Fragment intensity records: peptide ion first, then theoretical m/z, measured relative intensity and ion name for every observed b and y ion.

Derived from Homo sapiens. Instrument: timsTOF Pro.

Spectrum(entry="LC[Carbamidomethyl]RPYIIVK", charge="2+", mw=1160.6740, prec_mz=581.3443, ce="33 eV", ms2={246.18: (39, "y2"), 359.27: (8, "y3"), 430.22: (16, "b3"), 527.28: (16, "b4"), 635.41: (19, "y5"), 690.34: (100, "b5"), 732.47: (18, "y6"), 803.42: (43, "b6"), 888.57: (12, "y7"), 916.51: (25, "b7"), 1015.58: (21, "b8")})

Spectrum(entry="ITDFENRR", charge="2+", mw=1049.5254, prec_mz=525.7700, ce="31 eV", ms2={330.17: (50, "b3"), 331.22: (52, "y2"), 445.26: (37, "y3"), 477.23: (60, "b4"), 574.31: (55, "y4"), 606.28: (21, "b5"), 721.37: (100, "y5"), 836.40: (28, "y6"), 876.42: (23, "b7"), 937.45: (95, "y7")})

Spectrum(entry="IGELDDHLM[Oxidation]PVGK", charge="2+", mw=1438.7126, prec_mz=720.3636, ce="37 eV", ms2={300.16: (69, "b3"), 400.26: (100, "y4"), 413.24: (74, "b4"), 547.29: (96, "y5"), 660.37: (73, "y6"), 780.35: (77, "b7"), 797.43: (43, "y7"), 893.44: (31, "b8"), 912.46: (84, "y8"), 1027.49: (52, "y9"), 1040.47: (80, "b9"), 1140.57: (52, "y10"), 1293.61: (51, "b12"), 1326.64: (14, "y12")})

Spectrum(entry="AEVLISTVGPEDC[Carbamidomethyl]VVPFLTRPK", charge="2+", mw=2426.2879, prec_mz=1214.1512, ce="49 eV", ms2={201.09: (45, "b2"), 300.16: (82, "b3"), 413.24: (93, "b4"), 501.31: (29, "y4"), 526.32: (57, "b5"), 613.36: (61, "b6"), 714.40: (13, "b7"), 813.47: (76, "b8"), 858.52: (100, "y7"), 870.49: (28, "b9"), 1216.69: (54, "y10"), 1614.83: (13, "y14")})

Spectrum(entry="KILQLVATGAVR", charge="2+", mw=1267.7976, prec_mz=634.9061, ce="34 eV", ms2={402.25: (36, "y4"), 483.33: (78, "b4"), 503.29: (41, "y5"), 574.33: (45, "y6"), 596.41: (59, "b5"), 673.40: (100, "y7"), 695.48: (45, "b6"), 766.52: (50, "b7"), 786.48: (12, "y8"), 914.54: (78, "y9"), 995.62: (54, "b10"), 1027.63: (54, "y10"), 1140.71: (67, "y11")})

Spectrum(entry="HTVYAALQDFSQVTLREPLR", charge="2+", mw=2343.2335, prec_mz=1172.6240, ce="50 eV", ms2={338.18: (13, "b3"), 385.26: (59, "y3"), 501.25: (60, "b4"), 643.32: (25, "b6"), 670.40: (83, "y5"), 756.40: (63, "b7"), 983.60: (100, "y8"), 999.49: (51, "b9"), 1460.79: (13, "y12")})

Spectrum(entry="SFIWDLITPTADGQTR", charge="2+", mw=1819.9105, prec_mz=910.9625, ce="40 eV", ms2={235.11: (26, "b2"), 276.17: (16, "y2"), 348.19: (27, "b3"), 461.25: (23, "y4"), 534.27: (12, "b4"), 576.27: (3, "y5"), 647.31: (14, "y6"), 649.30: (30, "b5"), 748.36: (7, "y7"), 762.38: (61, "b6"), 845.41: (100, "y8"), 875.47: (16, "b7"), 946.46: (38, "y9"), 976.51: (9, "b8"), 1059.54: (30, "y10"), 1172.63: (19, "y11"), 1174.61: (16, "b10"), 1287.65: (13, "y12"), 1473.73: (8, "y13")})

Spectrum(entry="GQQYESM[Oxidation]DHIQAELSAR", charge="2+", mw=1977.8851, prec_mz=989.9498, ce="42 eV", ms2={314.15: (48, "b3"), 333.19: (84, "y3"), 446.27: (100, "y4"), 477.21: (8, "b4"), 575.31: (40, "y5"), 606.25: (30, "b5"), 693.28: (26, "b6"), 774.41: (49, "y7"), 1024.55: (28, "y9"), 1205.49: (8, "b10"), 1286.62: (17, "y11"), 1533.63: (24, "b13")})

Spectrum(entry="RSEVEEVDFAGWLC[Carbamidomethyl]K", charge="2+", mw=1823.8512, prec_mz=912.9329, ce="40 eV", ms2={307.14: (100, "y2"), 373.18: (23, "b3"), 420.23: (90, "y3"), 601.29: (36, "b5"), 606.31: (61, "y4"), 663.33: (62, "y5"), 730.34: (45, "b6"), 734.37: (83, "y6"), 829.41: (36, "b7"), 881.43: (32, "y7"), 944.43: (57, "b8"), 996.46: (62, "y8"), 1162.54: (59, "b10"), 1219.56: (74, "b11"), 1518.72: (45, "b13")})

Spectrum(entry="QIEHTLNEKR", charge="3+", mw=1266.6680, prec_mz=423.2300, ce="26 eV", ms2={303.21: (33, "y2"), 380.72: (71, "y6(2+)"), 432.26: (72, "y3"), 449.25: (100, "y7(2+)"), 513.77: (58, "y8(2+)"), 546.30: (52, "y4"), 659.38: (71, "y5"), 760.43: (92, "y6"), 897.49: (32, "y7")})